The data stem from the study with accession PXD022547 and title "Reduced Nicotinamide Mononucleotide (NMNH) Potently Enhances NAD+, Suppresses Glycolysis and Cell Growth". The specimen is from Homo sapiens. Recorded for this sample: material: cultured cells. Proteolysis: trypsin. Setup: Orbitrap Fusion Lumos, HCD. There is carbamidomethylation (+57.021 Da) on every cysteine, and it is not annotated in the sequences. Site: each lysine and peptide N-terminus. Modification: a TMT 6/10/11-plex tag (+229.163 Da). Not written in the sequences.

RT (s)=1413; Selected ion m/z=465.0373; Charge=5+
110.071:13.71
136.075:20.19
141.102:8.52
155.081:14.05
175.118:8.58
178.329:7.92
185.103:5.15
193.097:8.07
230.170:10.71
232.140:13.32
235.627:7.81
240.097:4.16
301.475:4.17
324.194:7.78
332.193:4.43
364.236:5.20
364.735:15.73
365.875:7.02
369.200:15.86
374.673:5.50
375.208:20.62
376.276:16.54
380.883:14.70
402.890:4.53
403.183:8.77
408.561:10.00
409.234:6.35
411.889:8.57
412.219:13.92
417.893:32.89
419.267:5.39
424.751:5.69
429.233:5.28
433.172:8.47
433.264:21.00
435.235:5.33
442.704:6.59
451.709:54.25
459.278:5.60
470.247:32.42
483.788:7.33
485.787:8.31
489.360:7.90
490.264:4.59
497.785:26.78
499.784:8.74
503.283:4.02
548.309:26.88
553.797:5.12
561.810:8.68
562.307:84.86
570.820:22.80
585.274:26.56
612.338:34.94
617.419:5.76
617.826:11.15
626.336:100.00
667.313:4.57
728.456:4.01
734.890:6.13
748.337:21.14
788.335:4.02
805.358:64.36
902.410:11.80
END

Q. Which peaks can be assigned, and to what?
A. 175.118 [y1], 232.140 [y2], 369.200 [y3], 185.103 [y3(2+)], 470.247 [y4], 235.627 [y4(2+)], 585.274 [y5], 748.337 [y6], 374.673 [y6(2+)], 805.358 [y7], 403.183 [y7(2+)], 902.410 [y8], 451.709 [y8(2+)], 301.475 [y8(3+)], 459.278 [b3], 728.456 [b5], 364.735 [b5(2+)], 433.264 [b6(2+)], 497.785 [b7(2+)], 332.193 [b7(3+)], 562.307 [b8(2+)], 375.208 [b8(3+)], 626.336 [b9(2+)], 417.893 [b9(3+)], 788.335 [y7-NH3], 442.704 [y8-H2O(2+)], 424.751 [b6-NH3(2+)], 553.797 [b8-NH3(2+)], 617.826 [b9-NH3(2+)], 155.081 [internal PG], 433.172 [internal PGYD], 110.071 [Imm-H], 136.075 [Imm-Y], 230.170 [tag ion]

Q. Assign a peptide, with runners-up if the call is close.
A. ASALRHEEQPAPGYDTHGR
Conf.: 0.99
Could also be: none found

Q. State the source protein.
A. Tight junction protein 1 (TJP1, Q07157), residues 1152 to 1170.

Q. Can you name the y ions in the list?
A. y1, y2, y3, y4, y5, y6, y7 and y8.

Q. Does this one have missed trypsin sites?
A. 1, on the C-terminal side of R5.

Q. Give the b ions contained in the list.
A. b3, b5, b6, b7, b8 and b9.